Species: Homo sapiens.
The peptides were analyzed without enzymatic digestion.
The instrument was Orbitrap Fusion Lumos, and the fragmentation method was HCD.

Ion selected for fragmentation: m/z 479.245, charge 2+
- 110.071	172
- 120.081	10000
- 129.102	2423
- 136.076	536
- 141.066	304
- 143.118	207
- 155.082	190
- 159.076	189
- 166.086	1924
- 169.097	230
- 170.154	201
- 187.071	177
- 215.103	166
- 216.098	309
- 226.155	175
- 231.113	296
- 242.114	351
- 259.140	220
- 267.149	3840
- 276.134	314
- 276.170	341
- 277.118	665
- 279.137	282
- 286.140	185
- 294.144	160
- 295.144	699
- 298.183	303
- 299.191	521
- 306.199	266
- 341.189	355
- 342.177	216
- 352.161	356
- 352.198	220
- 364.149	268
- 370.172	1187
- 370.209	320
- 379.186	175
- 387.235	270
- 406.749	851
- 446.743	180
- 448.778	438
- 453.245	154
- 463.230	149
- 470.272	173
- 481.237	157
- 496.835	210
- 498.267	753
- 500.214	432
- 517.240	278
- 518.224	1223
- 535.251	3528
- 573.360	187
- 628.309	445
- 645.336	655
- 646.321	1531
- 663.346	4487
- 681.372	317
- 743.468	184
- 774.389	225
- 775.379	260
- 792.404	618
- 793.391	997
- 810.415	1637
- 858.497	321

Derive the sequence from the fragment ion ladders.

Precursor record: m/z 479.245 | charge 2+ | neutral mass 956.475 Da.

y fragments, read from the C-terminus, starting with one water and one proton (19.018):
y1 166.086: +147.068 = F
y2 294.144: +128.058 = Q
y ion 535.251: +241.107 = a stretch of undetermined residues
y ion 663.346: +128.095 = K
y ion 810.415: +147.069 = F
Last y ion to whole peptide (MH+): 147.07 = F

From a start of one proton (1.007), the b ions read from the N-terminal end:
b2 295.144: +294.137 = possibly F + F
b ion 792.404: +497.260 = a stretch of undetermined residues
The gap from the last b ion to the whole peptide (MH+, less water) is 147.07, which corresponds to F

These singly charged ions give only part of the sequence: FFK<gap 241.107>QF.

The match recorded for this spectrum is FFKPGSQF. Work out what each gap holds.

Gap 241.107 -> PGS (241.106)
The peptide's calculated mass is 956.476 Da.

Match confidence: 99%
Fragment ions:
imm. F	120.081
y6	663.346
a2	267.149
y5	535.251
y1	166.086
y7	810.415
y6-NH3	646.321
y5-NH3	518.224
internal PGSQ	370.172
y7-NH3	793.391
b2	295.144
y2-NH3	277.118
y6-H2O	645.336
b7	792.404
internal PGS	242.114
internal FK	276.170
internal KPGS	370.209
y2-H2O	276.134
internal SQ	216.098
y5-H2O	517.240
y3-NH3	364.149
b7-NH3	775.379
b7-H2O	774.389
internal PG	155.082
internal KP	226.155
y2	294.144